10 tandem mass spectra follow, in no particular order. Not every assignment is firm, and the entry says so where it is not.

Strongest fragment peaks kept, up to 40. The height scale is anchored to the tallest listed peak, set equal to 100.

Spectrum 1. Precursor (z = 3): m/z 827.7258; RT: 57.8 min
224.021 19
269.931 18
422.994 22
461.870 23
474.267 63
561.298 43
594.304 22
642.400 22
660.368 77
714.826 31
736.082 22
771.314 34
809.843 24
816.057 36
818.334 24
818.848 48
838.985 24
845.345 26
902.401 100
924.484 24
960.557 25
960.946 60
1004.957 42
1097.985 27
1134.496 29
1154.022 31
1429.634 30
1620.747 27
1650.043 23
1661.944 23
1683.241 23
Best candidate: AADLAESQDDLEAVETYVSDALR [60%]
Identified fragments:
224.021 19 unknown
269.931 18 unknown
422.994 22 unknown
461.870 23 unknown
474.267 63 y4
561.298 43 y5
594.304 22 unknown
642.400 22 unknown
660.368 77 y6
714.826 31 unknown
736.082 22 unknown
771.314 34 unknown
809.843 24 unknown
816.057 36 unknown
818.334 24 unknown
818.848 48 unknown
838.985 24 unknown
845.345 26 unknown
902.401 100 unknown
924.484 24 y8
960.557 25 unknown
960.946 60 unknown
1004.957 42 unknown
1097.985 27 unknown
1134.496 29 unknown
1154.022 31 unknown
1429.634 30 unknown
1620.747 27 unknown
1650.043 23 unknown
1661.944 23 unknown
1683.241 23 unknown

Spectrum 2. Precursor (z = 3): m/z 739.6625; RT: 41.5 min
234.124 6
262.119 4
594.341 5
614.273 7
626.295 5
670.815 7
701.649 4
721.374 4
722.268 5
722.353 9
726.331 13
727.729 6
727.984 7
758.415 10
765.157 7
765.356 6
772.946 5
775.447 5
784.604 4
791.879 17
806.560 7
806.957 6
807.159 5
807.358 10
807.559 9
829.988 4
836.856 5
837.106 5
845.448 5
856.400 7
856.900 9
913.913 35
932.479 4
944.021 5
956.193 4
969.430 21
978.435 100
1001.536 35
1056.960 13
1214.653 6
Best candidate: NFEDEIEIDFTDSNHLAAH [90%]
PTMs: none | Precursor mass error: -0.1 ppm | Residues whose order the peaks leave open: I6-E7, D9-H19
Identified fragments:
234.124 6 a2
262.119 4 b2
594.341 5 unknown
614.273 7 y11^2
626.295 5 unknown
670.815 7 y12^2
701.649 4 y18^3
721.374 4 unknown
722.268 5 unknown
722.353 9 unknown
726.331 13 y13-H2O^2
727.729 6 unknown
727.984 7 unknown
758.415 10 unknown
765.157 7 unknown
765.356 6 unknown
772.946 5 unknown
775.447 5 unknown
784.604 4 unknown
791.879 17 y14^2
806.560 7 unknown
806.957 6 unknown
807.159 5 unknown
807.358 10 unknown
807.559 9 unknown
829.988 4 unknown
836.856 5 unknown
837.106 5 unknown
845.448 5 unknown
856.400 7 y15^2
856.900 9 y15^2 iso1
913.913 35 y16^2
932.479 4 unknown
944.021 5 unknown
956.193 4 unknown
969.430 21 y17-H2O^2
978.435 100 y17^2
1001.536 35 unknown
1056.960 13 unknown
1214.653 6 unknown

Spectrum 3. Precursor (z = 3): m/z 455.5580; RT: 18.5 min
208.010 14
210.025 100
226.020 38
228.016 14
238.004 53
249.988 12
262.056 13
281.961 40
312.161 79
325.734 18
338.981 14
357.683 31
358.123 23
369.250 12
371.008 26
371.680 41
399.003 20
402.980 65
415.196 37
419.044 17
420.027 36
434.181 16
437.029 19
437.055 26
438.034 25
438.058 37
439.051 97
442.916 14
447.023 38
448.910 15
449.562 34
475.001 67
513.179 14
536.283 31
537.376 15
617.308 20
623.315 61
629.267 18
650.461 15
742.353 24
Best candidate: unidentified

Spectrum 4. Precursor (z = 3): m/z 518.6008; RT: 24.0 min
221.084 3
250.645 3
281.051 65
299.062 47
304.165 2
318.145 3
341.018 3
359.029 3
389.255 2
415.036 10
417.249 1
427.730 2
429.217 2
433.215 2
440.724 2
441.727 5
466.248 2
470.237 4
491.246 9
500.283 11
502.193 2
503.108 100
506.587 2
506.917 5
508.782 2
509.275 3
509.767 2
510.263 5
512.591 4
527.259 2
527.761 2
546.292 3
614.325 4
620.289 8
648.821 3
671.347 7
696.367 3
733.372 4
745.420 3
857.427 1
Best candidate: KQPDLNWGNPEVR at M+1 [70%]
Identified fragments:
221.084 3 unknown
250.645 3 y4^2
281.051 65 unknown
299.062 47 unknown
304.165 2 unknown
318.145 3 unknown
341.018 3 unknown
359.029 3 unknown
389.255 2 unknown
415.036 10 unknown
417.249 1 unknown
427.730 2 unknown
429.217 2 y7^2
433.215 2 b7-NH3^2
440.724 2 unknown
441.727 5 b7^2
466.248 2 unknown
470.237 4 b8^2
491.246 9 unknown
500.283 11 y4
502.193 2 unknown
503.108 100 unknown
506.587 2 unknown
506.917 5 unknown
508.782 2 unknown
509.275 3 unknown
509.767 2 unknown
510.263 5 unknown
512.591 4 p-NH3^3
527.259 2 b9^2
527.761 2 b9^2 iso1
546.292 3 unknown
614.325 4 y5
620.289 8 unknown
648.821 3 y11^2
671.347 7 y6
696.367 3 b6
733.372 4 unknown
745.420 3 unknown
857.427 1 y7

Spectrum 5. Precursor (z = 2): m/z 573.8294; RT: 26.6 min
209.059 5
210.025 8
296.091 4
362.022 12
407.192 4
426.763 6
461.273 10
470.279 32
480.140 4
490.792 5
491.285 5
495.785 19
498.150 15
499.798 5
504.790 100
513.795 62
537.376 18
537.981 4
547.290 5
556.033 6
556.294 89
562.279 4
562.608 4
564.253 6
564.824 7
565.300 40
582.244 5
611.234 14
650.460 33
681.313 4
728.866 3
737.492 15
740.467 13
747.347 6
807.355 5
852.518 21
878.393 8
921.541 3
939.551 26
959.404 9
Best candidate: YAATPAIQLAK [30%]
Identified fragments:
209.059 5 unknown
210.025 8 unknown
296.091 4 unknown
362.022 12 unknown
407.192 4 b4
426.763 6 unknown
461.273 10 unknown
470.279 32 unknown
480.140 4 unknown
490.792 5 unknown
491.285 5 unknown
495.785 19 unknown
498.150 15 unknown
499.798 5 unknown
504.790 100 unknown
513.795 62 unknown
537.376 18 unknown
537.981 4 unknown
547.290 5 unknown
556.033 6 unknown
556.294 89 unknown
562.279 4 unknown
562.608 4 unknown
564.253 6 unknown
564.824 7 p-H2O^2
565.300 40 unknown
582.244 5 unknown
611.234 14 unknown
650.460 33 unknown
681.313 4 unknown
728.866 3 unknown
737.492 15 unknown
740.467 13 y7
747.347 6 unknown
807.355 5 unknown
852.518 21 unknown
878.393 8 unknown
921.541 3 unknown
939.551 26 unknown
959.404 9 unknown

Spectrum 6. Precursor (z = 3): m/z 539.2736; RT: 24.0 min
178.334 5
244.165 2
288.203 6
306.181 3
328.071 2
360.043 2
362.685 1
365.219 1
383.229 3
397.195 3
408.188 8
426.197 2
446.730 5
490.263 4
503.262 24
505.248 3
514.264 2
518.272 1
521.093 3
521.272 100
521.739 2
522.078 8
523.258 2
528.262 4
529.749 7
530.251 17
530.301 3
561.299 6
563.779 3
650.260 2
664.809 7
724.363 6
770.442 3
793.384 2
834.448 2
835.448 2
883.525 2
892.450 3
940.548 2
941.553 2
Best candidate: PSTLHGAEVYASDLR [85%]
PTMs: none | Precursor mass error: -0.8 ppm | Protein match: UDP-N-acetylglucosamine 1-carboxyvinyltransferase 2 (murA2, P65456) | Position in protein: 358-372 | Residues whose order the peaks leave open: P1-E8, S12-D13, L14-R15
Identified fragments:
178.334 5 unknown
244.165 2 unknown
288.203 6 y2
306.181 3 unknown
328.071 2 unknown
360.043 2 unknown
362.685 1 y6^2
365.219 1 unknown
383.229 3 unknown
397.195 3 b8^2
408.188 8 unknown
426.197 2 unknown
446.730 5 b9^2
490.263 4 y4
503.262 24 unknown
505.248 3 unknown
514.264 2 unknown
518.272 1 b5-H2O
521.093 3 unknown
521.272 100 unknown
521.739 2 unknown
522.078 8 unknown
523.258 2 unknown
528.262 4 b10^2
529.749 7 unknown
530.251 17 unknown
530.301 3 unknown
561.299 6 y5
563.779 3 b11^2
650.260 2 unknown
664.809 7 b13^2
724.363 6 y6
770.442 3 unknown
793.384 2 b8
834.448 2 unknown
835.448 2 unknown
883.525 2 unknown
892.450 3 b9
940.548 2 unknown
941.553 2 unknown

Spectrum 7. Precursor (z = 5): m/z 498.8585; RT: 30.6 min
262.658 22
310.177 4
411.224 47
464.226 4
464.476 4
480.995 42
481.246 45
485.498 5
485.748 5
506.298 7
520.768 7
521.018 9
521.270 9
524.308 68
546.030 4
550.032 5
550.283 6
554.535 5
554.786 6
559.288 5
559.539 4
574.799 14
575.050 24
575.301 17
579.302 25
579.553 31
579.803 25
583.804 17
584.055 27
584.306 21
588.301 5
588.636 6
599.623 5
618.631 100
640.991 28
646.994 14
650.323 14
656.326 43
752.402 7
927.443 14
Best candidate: SAVDLPIHLHTHDTSGN(+0.98)GLLTYK [35%]
Identified fragments:
262.658 22 y4^2
310.177 4 y2
411.224 47 y3
464.226 4 unknown
464.476 4 unknown
480.995 42 unknown
481.246 45 unknown
485.498 5 unknown
485.748 5 unknown
506.298 7 y4-H2O
520.768 7 unknown
521.018 9 unknown
521.270 9 unknown
524.308 68 y4
546.030 4 unknown
550.032 5 unknown
550.283 6 unknown
554.535 5 unknown
554.786 6 unknown
559.288 5 unknown
559.539 4 unknown
574.799 14 unknown
575.050 24 unknown
575.301 17 unknown
579.302 25 unknown
579.553 31 unknown
579.803 25 unknown
583.804 17 unknown
584.055 27 unknown
584.306 21 unknown
588.301 5 unknown
588.636 6 unknown
599.623 5 b17^3
618.631 100 b18^3
640.991 28 unknown
646.994 14 unknown
650.323 14 unknown
656.326 43 b19^3
752.402 7 unknown
927.443 14 b18^2

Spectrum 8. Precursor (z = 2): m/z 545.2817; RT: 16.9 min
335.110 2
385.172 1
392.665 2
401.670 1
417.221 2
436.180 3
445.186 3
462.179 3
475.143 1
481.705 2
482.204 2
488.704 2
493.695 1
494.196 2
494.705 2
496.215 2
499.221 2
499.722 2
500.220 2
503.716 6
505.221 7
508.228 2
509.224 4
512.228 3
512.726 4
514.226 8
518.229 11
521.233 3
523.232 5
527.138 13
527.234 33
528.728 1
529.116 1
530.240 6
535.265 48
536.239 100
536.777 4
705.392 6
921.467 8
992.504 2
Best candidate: PASEPLQGYK [55%]
Identified fragments:
335.110 2 unknown
385.172 1 b4
392.665 2 unknown
401.670 1 unknown
417.221 2 unknown
436.180 3 unknown
445.186 3 unknown
462.179 3 unknown
475.143 1 unknown
481.705 2 unknown
482.204 2 unknown
488.704 2 unknown
493.695 1 unknown
494.196 2 unknown
494.705 2 unknown
496.215 2 unknown
499.221 2 unknown
499.722 2 unknown
500.220 2 unknown
503.716 6 unknown
505.221 7 unknown
508.228 2 unknown
509.224 4 unknown
512.228 3 unknown
512.726 4 unknown
514.226 8 unknown
518.229 11 unknown
521.233 3 unknown
523.232 5 unknown
527.138 13 unknown
527.234 33 unknown
528.728 1 unknown
529.116 1 unknown
530.240 6 unknown
535.265 48 unknown
536.239 100 unknown
536.777 4 p-NH3^2
705.392 6 y6
921.467 8 y8
992.504 2 y9

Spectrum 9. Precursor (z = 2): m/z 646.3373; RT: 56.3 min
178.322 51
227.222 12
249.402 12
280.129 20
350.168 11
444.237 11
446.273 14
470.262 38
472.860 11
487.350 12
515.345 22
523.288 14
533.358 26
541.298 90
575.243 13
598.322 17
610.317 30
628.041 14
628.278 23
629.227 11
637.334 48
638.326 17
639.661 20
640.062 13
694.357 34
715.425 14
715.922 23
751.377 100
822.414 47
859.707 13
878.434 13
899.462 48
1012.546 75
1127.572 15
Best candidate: QIDIAGPGFINF [90%]
PTMs: none | Precursor mass error: -0.6 ppm | Protein match: Arginine--tRNA ligase (argS, Q932F6) | Position in protein: 80-91 | Residues whose order the peaks leave open: Q1-I4, P7-F9, N11-F12
Identified fragments:
178.322 51 unknown
227.222 12 unknown
249.402 12 unknown
280.129 20 y2
350.168 11 unknown
444.237 11 unknown
446.273 14 unknown
470.262 38 b4
472.860 11 unknown
487.350 12 unknown
515.345 22 unknown
523.288 14 b5-H2O
533.358 26 unknown
541.298 90 b5
575.243 13 unknown
598.322 17 b6
610.317 30 unknown
628.041 14 unknown
628.278 23 unknown
629.227 11 unknown
637.334 48 p-H2O^2
638.326 17 unknown
639.661 20 unknown
640.062 13 unknown
694.357 34 y6
715.425 14 unknown
715.922 23 unknown
751.377 100 y7
822.414 47 y8
859.707 13 unknown
878.434 13 unknown
899.462 48 b9
1012.546 75 b10
1127.572 15 unknown

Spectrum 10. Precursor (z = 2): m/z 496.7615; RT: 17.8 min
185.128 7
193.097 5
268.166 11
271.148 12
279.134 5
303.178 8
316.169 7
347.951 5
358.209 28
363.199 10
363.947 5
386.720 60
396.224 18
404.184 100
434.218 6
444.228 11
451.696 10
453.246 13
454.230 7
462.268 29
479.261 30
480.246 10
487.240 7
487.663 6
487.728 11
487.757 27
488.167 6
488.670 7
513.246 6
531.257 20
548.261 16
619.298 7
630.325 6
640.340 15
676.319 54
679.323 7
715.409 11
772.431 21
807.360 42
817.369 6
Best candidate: GYGPGVVTSR [70%]
Identified fragments:
185.128 7 unknown
193.097 5 a2
268.166 11 unknown
271.148 12 unknown
279.134 5 unknown
303.178 8 unknown
316.169 7 unknown
347.951 5 unknown
358.209 28 y7^2
363.199 10 y3
363.947 5 unknown
386.720 60 y8^2
396.224 18 unknown
404.184 100 unknown
434.218 6 unknown
444.228 11 unknown
451.696 10 unknown
453.246 13 unknown
454.230 7 unknown
462.268 29 y4
479.261 30 unknown
480.246 10 unknown
487.240 7 unknown
487.663 6 unknown
487.728 11 unknown
487.757 27 p-H2O^2
488.167 6 unknown
488.670 7 unknown
513.246 6 b6-H2O
531.257 20 b6
548.261 16 unknown
619.298 7 unknown
630.325 6 b7
640.340 15 unknown
676.319 54 unknown
679.323 7 unknown
715.409 11 y7
772.431 21 y8
807.360 42 unknown
817.369 6 unknown

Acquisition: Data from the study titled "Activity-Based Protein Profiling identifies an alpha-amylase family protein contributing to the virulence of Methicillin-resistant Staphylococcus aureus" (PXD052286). Species of origin: Staphylococcus aureus. Conditions of this sample: strain: USA300 JE2; material: cells; medium: tryptic soy agar with 100 mM MgCl2; time: 24 h growth; extract: streptavidin enrichment of probe-labelled proteins. Digestion of the proteins employed trypsin. The fragmentation method was CID, and the measurements were made on LTQ Orbitrap.